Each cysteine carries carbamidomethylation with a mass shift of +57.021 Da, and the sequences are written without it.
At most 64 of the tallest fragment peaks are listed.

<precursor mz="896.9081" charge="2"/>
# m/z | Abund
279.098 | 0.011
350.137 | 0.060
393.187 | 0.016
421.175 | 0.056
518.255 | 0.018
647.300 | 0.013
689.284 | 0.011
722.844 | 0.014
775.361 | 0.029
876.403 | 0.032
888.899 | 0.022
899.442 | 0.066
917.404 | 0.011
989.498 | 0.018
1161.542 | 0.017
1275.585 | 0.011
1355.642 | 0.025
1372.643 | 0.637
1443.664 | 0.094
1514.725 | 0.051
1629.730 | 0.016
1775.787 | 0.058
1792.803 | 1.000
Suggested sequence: YDAAPNGDLTQEDIDR
Probability correct: 0.99
Mods: none; Calculated monoisotopic mass: 1791.7911 Da; Precursor mass error: +5.9 ppm; Share of listed intensity explained: 91%; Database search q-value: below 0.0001; Neutral mass: 1791.802 Da
Labelled peaks: 518.255 is y4, 647.300 is y5, 775.361 is y6, 876.403 is y7, 989.498 is y8, 1161.542 is y10, 1275.585 is y11, 1372.643 is y12, 1443.664 is y13, 1514.725 is y14, 1629.730 is y15, 279.098 is b2, 350.137 is b3, 421.175 is b4, 689.284 is b7, 917.404 is b9, 1792.803 is p

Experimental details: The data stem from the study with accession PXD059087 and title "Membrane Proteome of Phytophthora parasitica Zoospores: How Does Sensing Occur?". Organism: Phytophthora nicotianae. The study asks which membrane proteins of Phytophthora parasitica zoospores could mediate environmental sensing, and whether they are polarized between flagella and cell body. Flagella and cell bodies were separated by vortexing, enriched for membrane proteins, gel-fractionated into bands and analysed by label-free LC-MS/MS in four biological replicates per fraction. Proteolysis: trypsin. Mass spectrometer: timsTOF Pro.